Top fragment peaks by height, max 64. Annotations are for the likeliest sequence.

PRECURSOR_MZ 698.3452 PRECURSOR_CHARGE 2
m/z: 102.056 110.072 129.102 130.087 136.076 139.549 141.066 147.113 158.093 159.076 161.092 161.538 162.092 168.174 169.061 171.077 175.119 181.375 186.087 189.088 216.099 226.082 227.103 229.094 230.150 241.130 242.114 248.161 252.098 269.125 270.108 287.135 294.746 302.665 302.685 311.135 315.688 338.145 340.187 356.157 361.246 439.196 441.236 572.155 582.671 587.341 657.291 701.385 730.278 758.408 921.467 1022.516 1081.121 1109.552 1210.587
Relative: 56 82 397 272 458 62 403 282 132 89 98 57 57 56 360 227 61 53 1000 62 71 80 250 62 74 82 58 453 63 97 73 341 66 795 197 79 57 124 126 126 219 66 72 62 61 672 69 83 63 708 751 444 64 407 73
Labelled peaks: {"y1 +K": 147.113, "y2 +T": 248.161, "y3 +I": 361.246, "y5 +PE": 587.341, "y6 +N": 701.385, "y7 +G": 758.408, "y8 +Y": 921.467, "y9 +T": 1022.516, "y10 +S": 1109.552, "y11 +T": 1210.587, "b2 +AN": 186.087, "b3 +T": 287.135, "y1-18": 129.102, "y1-17": 130.087, "y2-18": 230.150, "b2-17": 169.061, "b3-18": 269.125, "b3-17": 270.108, "b4-18": 356.157, "a2": 158.093, "TS-28 internal": 161.092, "TS-18 internal": 171.077, "TS internal": 189.088, "NT internal": 216.099, "PE internal": 227.103, "PEI internal": 340.187, "PEIT internal": 441.236, "E immonium": 102.056, "Y immonium": 136.076}
Ranked matches:
* ANTSTYGNPEITK (99%)
Monoisotopic mass: 1394.6678 Da | Error: +5.8 ppm | Matched intensity: 74%

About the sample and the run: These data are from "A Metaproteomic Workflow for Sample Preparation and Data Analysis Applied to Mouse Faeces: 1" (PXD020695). For digestion, trypsin was used. Data were collected with HCD fragmentation on Q Exactive HF.